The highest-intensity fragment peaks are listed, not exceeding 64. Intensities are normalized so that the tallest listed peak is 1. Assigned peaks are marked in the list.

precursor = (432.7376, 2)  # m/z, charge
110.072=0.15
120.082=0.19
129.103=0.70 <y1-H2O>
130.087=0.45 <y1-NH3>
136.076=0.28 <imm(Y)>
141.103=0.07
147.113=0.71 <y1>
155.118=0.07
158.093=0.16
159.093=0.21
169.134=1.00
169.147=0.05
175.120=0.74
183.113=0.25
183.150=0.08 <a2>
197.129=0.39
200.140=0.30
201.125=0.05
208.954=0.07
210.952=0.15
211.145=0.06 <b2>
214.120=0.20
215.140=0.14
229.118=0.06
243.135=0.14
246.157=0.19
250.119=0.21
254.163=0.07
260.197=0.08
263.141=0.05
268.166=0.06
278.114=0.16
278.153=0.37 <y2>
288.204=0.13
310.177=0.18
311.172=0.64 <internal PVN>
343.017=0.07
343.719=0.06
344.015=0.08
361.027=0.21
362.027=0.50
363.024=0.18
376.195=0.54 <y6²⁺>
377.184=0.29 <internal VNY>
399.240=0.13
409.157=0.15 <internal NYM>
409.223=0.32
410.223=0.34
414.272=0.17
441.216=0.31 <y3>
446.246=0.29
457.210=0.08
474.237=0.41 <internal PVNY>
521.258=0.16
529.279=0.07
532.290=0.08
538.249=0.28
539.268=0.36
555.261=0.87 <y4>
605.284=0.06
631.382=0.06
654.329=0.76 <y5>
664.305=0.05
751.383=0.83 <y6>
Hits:
1. IPVNYMK | high, 99%
Chemical formula: C40H65N9O10S
Calculated mass: 863.4575 Da
Error: +3.6 ppm
Backbone bonds with an ion: 6 of 6
Source protein: Beta-hexosaminidase subunit alpha (HEXA, P06865)

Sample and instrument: The sample material stems from Homo sapiens. Ions fragmented via HCD.